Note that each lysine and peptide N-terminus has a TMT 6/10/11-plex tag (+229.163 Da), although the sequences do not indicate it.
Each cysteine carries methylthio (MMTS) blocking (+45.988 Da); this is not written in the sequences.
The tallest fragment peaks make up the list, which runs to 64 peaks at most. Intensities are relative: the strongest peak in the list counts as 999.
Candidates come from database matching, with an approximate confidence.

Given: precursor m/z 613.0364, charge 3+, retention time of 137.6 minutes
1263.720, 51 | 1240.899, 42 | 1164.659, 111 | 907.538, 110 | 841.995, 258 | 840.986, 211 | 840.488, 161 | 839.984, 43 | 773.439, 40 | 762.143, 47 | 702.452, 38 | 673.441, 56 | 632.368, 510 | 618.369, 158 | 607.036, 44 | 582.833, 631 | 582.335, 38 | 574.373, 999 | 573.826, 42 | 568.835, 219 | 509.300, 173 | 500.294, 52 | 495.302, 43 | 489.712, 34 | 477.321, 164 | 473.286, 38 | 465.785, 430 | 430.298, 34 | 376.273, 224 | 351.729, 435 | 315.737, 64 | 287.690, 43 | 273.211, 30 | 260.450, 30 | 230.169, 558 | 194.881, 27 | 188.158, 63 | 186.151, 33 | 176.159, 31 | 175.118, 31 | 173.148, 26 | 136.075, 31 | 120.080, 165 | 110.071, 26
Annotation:
- y1 +K, 376.273
- y2 +T, 477.321
- y3 +P, 574.373
- y3²⁺, 287.690
- y4 +V, 673.441
- y6 +SF, 907.538
- b2 +KD, 702.452
- b2²⁺, 351.729
- b4²⁺ +ID, 465.785
- b5²⁺ +S, 509.300
- b6 +F, 1164.659
- b6²⁺, 582.833
- b7 +V, 1263.720
- b7²⁺, 632.368
- b5-H2O²⁺, 500.294
- b6-H2O²⁺, 573.826
- prec-H2O³⁺, 607.036
- immonium F, 120.080
- whole tag, 230.169
Likeliest peptide: KDIDSFVPTK (very high)
PTMs: only the fixed ones | Theoretical neutral mass: 1836.0965 Da | Explained intensity: 73% | Bonds covered: 7 of 9 | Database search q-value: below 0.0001 | Precursor neutral mass: 1836.087 Da

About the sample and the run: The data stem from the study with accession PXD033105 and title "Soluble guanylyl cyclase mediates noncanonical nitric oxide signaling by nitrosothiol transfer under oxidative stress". The study covers Mus musculus and Rattus norvegicus. Protein cleavage by trypsin. Analysis was carried out on Q Exactive HF.